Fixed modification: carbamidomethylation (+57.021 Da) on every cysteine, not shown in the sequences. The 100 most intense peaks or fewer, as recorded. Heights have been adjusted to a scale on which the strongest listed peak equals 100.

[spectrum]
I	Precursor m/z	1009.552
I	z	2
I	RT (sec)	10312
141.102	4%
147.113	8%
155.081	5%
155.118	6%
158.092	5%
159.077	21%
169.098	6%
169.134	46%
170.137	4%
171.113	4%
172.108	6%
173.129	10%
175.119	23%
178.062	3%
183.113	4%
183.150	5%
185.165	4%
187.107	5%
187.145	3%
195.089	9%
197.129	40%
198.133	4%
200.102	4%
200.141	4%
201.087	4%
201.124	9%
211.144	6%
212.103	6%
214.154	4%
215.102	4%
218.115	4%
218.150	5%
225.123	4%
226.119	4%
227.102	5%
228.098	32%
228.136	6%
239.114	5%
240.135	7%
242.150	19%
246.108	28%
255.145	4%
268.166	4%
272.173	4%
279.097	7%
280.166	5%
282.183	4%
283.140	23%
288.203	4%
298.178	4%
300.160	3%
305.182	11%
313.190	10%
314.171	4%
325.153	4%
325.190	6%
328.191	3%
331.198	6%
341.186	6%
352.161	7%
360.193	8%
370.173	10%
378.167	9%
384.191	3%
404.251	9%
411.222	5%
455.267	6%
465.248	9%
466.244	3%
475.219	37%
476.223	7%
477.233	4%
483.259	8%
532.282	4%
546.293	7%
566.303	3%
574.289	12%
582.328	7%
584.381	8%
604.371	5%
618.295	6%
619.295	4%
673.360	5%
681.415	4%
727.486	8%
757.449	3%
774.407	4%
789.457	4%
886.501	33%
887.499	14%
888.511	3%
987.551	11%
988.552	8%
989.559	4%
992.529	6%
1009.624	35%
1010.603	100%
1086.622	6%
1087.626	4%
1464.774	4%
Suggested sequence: TGSIPVYDVVTPGQSIVSAK (confidence 99%)
Formula: C90H148N22O30; Theoretical neutral mass: 2017.0732 Da; Matched intensity: 40%; Observed mass: 2017.089 Da; Specificity: one end was not made by the enzyme
Peak assignments: 147.113 is y1, 159.077 is b2, 200.141 is y2-H2O, 201.124 is y2-NH3, 218.115 is a3, 218.150 is y2, 228.098 is b3-H2O, 246.108 is b3, 280.166 is int. SIP-H2O, 283.140 is int. PGQ, 298.178 is int. SIP, 305.182 is y3, 314.171 is int. DVV, 341.186 is b4-H2O, 360.193 is int. PVY, 370.173 is int. PGQS, 378.167 is int. VYD, 384.191 is int. TPGQ, 404.251 is y4, 475.219 is int. PVYD, 476.223 is int. PVYD 13C, 477.233 is int. VYDV, 483.259 is int. PGQSI, 574.289 is int. PVYDV, 582.328 is int. PGQSIV, 604.371 is y6, 673.360 is int. PVYDVV, 789.457 is y8, 886.501 is y9, 887.499 is y9 13C, 987.551 is y10, 988.552 is y10 13C, 989.559 is y10 13C2, 1086.622 is y11, 1087.626 is y11 13C

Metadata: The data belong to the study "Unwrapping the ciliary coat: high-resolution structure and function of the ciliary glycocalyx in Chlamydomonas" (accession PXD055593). The sample was prepared from Chlamydomonas reinhardtii. Recorded for this sample: strain: M32; genotype: wild type; material: isolated cilia. Cleaved with trypsin. Measured on Q Exactive HF (HCD).